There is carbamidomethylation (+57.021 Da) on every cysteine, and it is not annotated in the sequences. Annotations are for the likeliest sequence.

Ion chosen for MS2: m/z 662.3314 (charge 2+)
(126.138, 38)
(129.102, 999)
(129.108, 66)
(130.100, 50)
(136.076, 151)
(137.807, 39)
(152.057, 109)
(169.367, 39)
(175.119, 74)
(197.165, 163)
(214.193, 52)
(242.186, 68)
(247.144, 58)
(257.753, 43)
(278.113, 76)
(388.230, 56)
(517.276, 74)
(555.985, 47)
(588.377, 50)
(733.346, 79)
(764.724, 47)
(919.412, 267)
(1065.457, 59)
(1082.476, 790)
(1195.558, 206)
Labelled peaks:
* 1082.48 = y9
* 919.41 = y8
* 1195.56 = y10
* 136.08 = imm. Y
* 733.35 = y6
* 175.12 = y1
* 517.28 = y4
* 242.19 = b2
* 1065.46 = y9-NH3
* 388.23 = y3
* 214.19 = a2
Match: KIYGETDEVNR (99%)
Molecular formula: C56H90N16O21
Cleavages seen: 7 of 10
Precursor neutral mass: 1322.648 Da
Residues whose order the peaks leave open: G4-E5, T6-D7, V9-N10

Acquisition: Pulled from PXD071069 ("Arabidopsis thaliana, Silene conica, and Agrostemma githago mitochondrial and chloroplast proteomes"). The study asks how loss of mitochondrial tRNA and ribosomal protein genes has reshaped the mitochondrial translation machinery, by comparing proteomes of purified mitochondria, purified chloroplasts and total leaf tissue across flowering plants with different mitochondrial gene content. Two biological replicates were taken per species and sample type. This subset holds the Arabidopsis thaliana purified chloroplast replicates. Experimental condition: organism: Arabidopsis thaliana; strain: Col-0; material: purified chloroplasts from rosette leaves; time: about 9 weeks after sowing; medium: potting mix, short day (10 h light); extract: PreOmics iST lysis, S-trap tryptic digest. The digest was prepared with trypsin. Recorded with HCD fragmentation (instrument: Q Exactive HF).